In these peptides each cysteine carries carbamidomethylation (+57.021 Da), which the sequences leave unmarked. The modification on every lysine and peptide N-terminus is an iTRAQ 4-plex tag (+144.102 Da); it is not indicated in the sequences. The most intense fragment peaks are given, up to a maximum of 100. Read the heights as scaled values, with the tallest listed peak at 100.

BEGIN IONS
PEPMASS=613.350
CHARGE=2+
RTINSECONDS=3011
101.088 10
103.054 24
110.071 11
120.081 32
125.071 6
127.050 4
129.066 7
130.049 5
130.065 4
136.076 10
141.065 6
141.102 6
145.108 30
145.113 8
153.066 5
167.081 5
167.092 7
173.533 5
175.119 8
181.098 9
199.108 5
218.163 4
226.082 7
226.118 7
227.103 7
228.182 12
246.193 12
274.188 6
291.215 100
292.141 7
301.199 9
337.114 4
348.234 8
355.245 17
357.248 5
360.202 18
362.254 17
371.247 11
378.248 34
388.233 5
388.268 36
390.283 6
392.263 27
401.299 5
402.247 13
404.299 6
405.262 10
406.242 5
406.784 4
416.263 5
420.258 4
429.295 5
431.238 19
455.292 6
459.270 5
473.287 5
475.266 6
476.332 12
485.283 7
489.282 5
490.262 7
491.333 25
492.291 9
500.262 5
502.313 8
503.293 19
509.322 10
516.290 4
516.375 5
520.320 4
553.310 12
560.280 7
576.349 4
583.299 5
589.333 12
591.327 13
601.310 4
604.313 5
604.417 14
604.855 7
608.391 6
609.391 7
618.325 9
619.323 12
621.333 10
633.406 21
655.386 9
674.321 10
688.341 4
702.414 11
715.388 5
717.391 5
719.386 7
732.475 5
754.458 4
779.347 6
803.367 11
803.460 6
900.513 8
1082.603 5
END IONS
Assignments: y1 +K (291.215) | y2 +A (362.254) | y3 +F (509.322) | y4 +V (608.391) | b3 +TGI (416.263) | b4 +S (503.293) | b5 +D (618.325) | b6 +V (717.391) | y1-NH3 (274.188) | y3-NH3 (492.291) | b4-H2O (485.283) | a1 (218.163) | a3 (388.268) | imm. F (120.081)
Possible sequences:
* TGISDVFAK - 0.98
Modifications: only the fixed ones
Explained intensity: 26%
Backbone bonds with an ion: 6 of 8
Protein: Nucleolin (NCL, P19338)
Position in protein: 325-333
Observed mass: 1224.685 Da

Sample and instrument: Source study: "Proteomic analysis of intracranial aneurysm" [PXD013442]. Sample species: Homo sapiens. Sample conditions: material: brain vessel tissue; groups in itraq mix: control and three intracranial aneurysm subgroups (pooled). Digestion enzyme: trypsin. The instrument in this experiment was LTQ Orbitrap; ions were fragmented by HCD.